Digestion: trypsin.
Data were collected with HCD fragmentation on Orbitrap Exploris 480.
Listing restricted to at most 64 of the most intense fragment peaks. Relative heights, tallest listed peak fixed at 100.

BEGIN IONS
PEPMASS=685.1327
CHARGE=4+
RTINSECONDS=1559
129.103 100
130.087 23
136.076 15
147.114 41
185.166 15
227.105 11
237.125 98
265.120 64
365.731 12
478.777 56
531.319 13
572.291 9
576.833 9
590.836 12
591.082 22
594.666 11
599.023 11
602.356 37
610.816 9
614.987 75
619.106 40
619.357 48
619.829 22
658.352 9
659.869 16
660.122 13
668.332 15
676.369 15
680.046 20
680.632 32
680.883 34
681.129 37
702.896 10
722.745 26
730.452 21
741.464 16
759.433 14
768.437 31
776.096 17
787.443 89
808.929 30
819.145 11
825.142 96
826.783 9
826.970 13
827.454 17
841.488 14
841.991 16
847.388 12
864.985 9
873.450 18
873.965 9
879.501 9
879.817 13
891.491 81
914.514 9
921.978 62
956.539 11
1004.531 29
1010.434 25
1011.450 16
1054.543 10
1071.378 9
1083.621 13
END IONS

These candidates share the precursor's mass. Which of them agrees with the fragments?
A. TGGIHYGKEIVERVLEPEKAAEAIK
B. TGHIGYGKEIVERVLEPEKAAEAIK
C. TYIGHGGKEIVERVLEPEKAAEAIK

C fits best. Matched b and y fragment ions: 15 for A, 15 for B and 22 for C.

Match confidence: near certain
Peak labels: 129.103 is y1-H2O; 237.125 is a2; 825.142 is y23^3; 787.443 is y22^3; 891.491 is b16^2; 265.120 is b2; 478.777 is y9^2; 619.357 is y23^4 M+1; 147.114 is y1; 619.106 is y23^4; 602.356 is y6; 681.129 is prec-NH3^4 M+1; 680.883 is prec-NH3^4; 680.632 is prec-H2O^4; 768.437 is y21^3; 1004.531 is b18^2; 722.745 is y20^3; 130.087 is y1-NH3; 730.452 is y7; 841.991 is y15^2 M+1; 659.869 is y24^4; 668.332 is b7-H2O; 136.076 is imm. Y; 841.488 is y15^2; 826.970 is b15^2; 531.319 is y5; 660.122 is y24^4 M+1; 1083.621 is y20^2; 365.731 is y7^2; 590.836 is y11-H2O^2; 599.023 is y16^3; 594.666 is b16^3; 227.105 is internal EP; 956.539 is y9; 879.501 is y24^3; 572.291 is b5; 826.783 is b23^3